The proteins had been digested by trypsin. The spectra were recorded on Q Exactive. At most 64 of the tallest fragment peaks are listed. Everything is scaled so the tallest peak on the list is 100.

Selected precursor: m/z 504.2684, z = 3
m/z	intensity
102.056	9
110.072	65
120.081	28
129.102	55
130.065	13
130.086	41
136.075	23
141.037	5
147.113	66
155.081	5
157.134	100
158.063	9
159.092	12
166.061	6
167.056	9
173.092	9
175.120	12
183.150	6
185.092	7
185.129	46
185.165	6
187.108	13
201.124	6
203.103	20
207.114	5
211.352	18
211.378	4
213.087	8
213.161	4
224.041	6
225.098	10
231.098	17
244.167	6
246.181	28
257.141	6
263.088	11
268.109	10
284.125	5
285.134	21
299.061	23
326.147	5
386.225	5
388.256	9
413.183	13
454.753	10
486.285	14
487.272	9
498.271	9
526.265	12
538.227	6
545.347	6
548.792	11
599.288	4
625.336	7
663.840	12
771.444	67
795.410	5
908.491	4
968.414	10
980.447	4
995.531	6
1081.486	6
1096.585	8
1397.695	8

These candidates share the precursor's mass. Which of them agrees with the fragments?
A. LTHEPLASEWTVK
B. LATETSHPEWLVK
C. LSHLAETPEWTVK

B: LATETSHPEWLVK.

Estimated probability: 0.99
Fragment ions:
| m/z | ion |
|---|---|
| 102.056 | E immonium |
| 110.072 | H immonium |
| 129.102 | y1-H2O |
| 130.086 | y1-NH3 |
| 147.113 | y1 |
| 155.081 | internal AT-H2O |
| 157.134 | a2 |
| 159.092 | W immonium |
| 173.092 | internal AT |
| 185.129 | b2 |
| 185.165 | internal LV-CO |
| 203.103 | internal TE-CO |
| 213.087 | internal TE-H2O |
| 213.161 | internal LV |
| 225.098 | internal SH |
| 231.098 | internal TE |
| 246.181 | y2 |
| 326.147 | internal TSH |
| 386.225 | y6 2+ |
| 413.183 | internal PEW |
| 454.753 | y7 2+ |
| 498.271 | y8 2+ |
| 526.265 | internal PEWL |
| 545.347 | y4 |
| 548.792 | y9 2+ |
| 625.336 | internal PEWLV |
| 663.840 | y11 2+ |
| 771.444 | y6 |
| 908.491 | y7 |
| 995.531 | y8 |
| 1096.585 | y9 |
| 1397.695 | y12 |